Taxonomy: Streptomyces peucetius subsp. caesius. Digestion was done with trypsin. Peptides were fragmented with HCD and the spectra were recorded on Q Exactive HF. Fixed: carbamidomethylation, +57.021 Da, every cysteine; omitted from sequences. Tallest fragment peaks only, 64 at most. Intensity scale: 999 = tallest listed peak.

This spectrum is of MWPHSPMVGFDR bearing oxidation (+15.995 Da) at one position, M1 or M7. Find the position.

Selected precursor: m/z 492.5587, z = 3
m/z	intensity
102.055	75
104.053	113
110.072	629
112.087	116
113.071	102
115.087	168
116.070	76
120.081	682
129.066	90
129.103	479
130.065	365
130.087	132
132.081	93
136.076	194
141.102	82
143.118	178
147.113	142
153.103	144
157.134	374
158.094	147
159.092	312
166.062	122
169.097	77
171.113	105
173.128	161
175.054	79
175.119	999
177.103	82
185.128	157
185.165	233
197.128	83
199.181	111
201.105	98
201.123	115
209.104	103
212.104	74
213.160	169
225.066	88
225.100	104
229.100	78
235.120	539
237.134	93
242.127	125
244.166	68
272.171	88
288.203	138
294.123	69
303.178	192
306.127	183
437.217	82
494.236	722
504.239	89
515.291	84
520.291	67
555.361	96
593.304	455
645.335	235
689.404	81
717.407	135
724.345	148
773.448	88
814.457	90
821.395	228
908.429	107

Result: site M1, M(+15.99)WPHSPMVGFDR. Looking at y6 at 724.345, y7 at 821.395 and y8 at 908.429, the match is with M1, not with M7.

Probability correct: 0.98
Assignments: 104.053 (Imm-M), 110.072 (Imm-H), 112.087 (Imm-R-NH3), 120.081 (Imm-F), 158.094 (y1-NH3), 159.092 (Imm-W), 175.119 (y1), 201.105 (internal-PM-CO), 225.100 (internal-HS), 229.100 (internal-PM), 235.120 (internal-PH), 306.127 (a2), 437.217 (y3), 494.236 (y4), 504.239 (b4-CH4SO), 593.304 (y5), 724.345 (y6), 821.395 (y7), 908.429 (y8)